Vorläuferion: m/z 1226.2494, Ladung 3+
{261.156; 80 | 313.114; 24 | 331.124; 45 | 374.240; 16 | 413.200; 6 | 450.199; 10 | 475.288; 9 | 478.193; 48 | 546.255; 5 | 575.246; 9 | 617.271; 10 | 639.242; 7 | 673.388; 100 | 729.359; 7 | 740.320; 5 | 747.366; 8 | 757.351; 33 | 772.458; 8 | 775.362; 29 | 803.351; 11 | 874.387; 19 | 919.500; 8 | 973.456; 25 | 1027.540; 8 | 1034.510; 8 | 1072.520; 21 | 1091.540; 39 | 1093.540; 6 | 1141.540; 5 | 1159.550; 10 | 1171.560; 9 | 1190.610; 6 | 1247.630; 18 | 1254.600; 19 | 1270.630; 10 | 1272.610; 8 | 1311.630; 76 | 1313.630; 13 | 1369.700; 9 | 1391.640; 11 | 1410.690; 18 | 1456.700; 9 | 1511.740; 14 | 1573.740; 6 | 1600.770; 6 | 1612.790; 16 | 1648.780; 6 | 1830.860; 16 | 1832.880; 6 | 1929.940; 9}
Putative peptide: DSQFPSIPDAFWWAVVSMTTVGYGDM[+15.9949]VPTTIGGK - 99%
Molecular formula: C168H246N38O51S2 | Calculated mass: 3675.7266 Da | Mass error: -0.1 ppm | Explained intensity: 78% | Bonds covered: 19 of 33 | Taxon: Mus musculus | Measured neutral mass: 3675.726 Da | Order not shown by the fragments: D1-Q3, S6-I7, P8-V15, S17-M18, P28-T29, G32-K34
Fragment annotation: y(3)+ at 261.156; b(3)-H2O+ at 313.114; b(3)+ at 331.124; y(4)+ at 374.240; internal SIPD at 413.200; a(4)+ at 450.199; y(5)+ at 475.288; b(4)+ at 478.193; b(5)+ at 575.246; internal PDAFW at 617.271; y(7)+ at 673.388; y(15)-H2O++ at 747.366; b(7)-H2O+ at 757.351; y(8)+ at 772.458; b(7)+ at 775.362; internal PDAFWW at 803.351; y(9)+ at 919.500; y(11)-CH4SO+ at 1027.540; y(10)+ at 1034.510; y(11)+ at 1091.540; y(12)-CH4SO+ at 1190.610; y(13)-CH4SO+ at 1247.630; y(12)+ at 1254.600; y(13)+ at 1311.630; y(14)+ at 1410.690; y(15)+ at 1511.740; y(16)+ at 1612.790; y(18)+ at 1830.860; y(19)+ at 1929.940

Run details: The sample comes from Mus musculus. Experimental condition: material: brain. Protease for the digest: trypsin. Which instrument? Q Exactive.